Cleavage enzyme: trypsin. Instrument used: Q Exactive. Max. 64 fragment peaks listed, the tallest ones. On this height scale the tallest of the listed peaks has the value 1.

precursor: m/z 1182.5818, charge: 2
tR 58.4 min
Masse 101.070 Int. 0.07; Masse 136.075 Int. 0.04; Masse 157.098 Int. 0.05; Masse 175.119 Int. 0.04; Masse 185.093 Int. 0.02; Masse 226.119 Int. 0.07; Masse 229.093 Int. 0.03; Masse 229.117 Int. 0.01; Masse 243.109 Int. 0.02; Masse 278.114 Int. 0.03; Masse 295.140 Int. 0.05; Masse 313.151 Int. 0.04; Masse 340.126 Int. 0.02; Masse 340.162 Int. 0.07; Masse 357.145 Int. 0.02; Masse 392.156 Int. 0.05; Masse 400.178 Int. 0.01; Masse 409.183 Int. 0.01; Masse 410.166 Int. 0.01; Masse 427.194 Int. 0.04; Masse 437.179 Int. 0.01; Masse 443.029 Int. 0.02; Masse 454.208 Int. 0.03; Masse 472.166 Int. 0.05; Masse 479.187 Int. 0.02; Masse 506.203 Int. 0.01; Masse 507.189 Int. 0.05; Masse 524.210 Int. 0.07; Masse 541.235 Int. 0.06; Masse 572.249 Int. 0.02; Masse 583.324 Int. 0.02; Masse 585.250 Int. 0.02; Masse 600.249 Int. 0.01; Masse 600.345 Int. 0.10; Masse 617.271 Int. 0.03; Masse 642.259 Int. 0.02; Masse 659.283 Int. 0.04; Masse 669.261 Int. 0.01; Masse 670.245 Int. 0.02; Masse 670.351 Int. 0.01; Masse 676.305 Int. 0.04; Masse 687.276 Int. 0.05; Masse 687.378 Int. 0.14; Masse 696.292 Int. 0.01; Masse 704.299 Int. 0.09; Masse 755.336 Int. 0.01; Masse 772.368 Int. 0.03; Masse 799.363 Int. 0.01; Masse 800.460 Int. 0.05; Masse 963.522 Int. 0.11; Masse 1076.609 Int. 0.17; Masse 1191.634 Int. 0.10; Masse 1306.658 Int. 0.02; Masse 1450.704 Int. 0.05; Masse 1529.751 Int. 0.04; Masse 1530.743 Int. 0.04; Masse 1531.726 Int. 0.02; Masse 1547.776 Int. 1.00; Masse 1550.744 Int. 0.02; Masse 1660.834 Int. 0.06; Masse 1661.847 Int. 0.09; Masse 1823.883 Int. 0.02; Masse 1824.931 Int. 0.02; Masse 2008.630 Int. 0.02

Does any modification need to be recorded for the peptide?
No, none.

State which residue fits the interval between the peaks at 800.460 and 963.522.
Gap of 163.062 observed, consistent with residue mass 163.063 for tyrosine (Y).

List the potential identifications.
SPQNNYLPGSDDIYISPSQIR [almost certain, 99%]

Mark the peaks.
{"y14": 1547.776, "y9": 1076.609, "y6": 687.378, "y8": 963.522, "y5": 600.345, "y10": 1191.634, "b6": 704.299, "y15 isotope": 1661.847, "PQ internal": 226.119, "Q immonium": 101.070, "b5-NH3": 524.210, "PQN internal": 340.162, "y15": 1660.834, "b5": 541.235, "NNY internal": 392.156, "a2": 157.098, "y7": 800.460, "PGSDD internal": 472.166, "b6-NH3": 687.276, "b3-H2O": 295.140, "y13": 1450.704, "y1": 175.119, "b3": 313.151, "y14-NH3": 1530.743, "y14-H2O": 1529.751, "b4": 427.194, "a6": 676.305, "Y immonium": 136.075, "NN internal": 229.093, "NY internal": 278.114, "b2": 185.093, "y11": 1306.658, "y5-NH3": 583.324, "QN internal": 243.109, "PGSDDI internal": 585.250, "b7-H2O": 799.363, "DI internal": 229.117, "b4-H2O": 409.183, "y6-NH3": 670.351, "b4-NH3": 410.166}